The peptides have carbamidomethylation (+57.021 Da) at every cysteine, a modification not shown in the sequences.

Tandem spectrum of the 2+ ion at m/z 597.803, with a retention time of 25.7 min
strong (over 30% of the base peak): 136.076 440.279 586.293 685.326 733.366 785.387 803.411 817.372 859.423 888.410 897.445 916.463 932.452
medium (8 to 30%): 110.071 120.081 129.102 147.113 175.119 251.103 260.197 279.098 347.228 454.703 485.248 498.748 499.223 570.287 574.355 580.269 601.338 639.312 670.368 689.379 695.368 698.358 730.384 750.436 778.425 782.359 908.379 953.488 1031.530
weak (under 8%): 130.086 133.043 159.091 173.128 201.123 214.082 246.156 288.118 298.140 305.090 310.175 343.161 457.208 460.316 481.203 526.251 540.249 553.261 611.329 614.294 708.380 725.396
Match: YDLNDNLSLK
ID confidence: 99%
Molecular formula: C52H83N13O19; Bonds covered: 8 of 9; Source protein: Mitochondrial import receptor subunit TOM40 (PPAR00522_LOCUS12529, A0A7S0V429)
Fragment annotation: y1-H2O (129.102) | y1-NH3 (130.086) | immonium Y (136.076) | y1 (147.113) | a2 (251.103) | y2 (260.197) | b2 (279.098) | y3 (347.228) | y4 (460.316) | y5 (574.355) | y6 (689.379) | y9 (1031.530)

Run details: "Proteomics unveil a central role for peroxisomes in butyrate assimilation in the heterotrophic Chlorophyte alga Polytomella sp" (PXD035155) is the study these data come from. Sample origin: Polytomella sp. SAG 198.80. Conditions of this sample: strain: SAG 198.80; material: cells; medium: HAP medium with acetate (1 gC/L); time: exponential growth phase. Digested with trypsin. Acquisition was done on Q Exactive HF.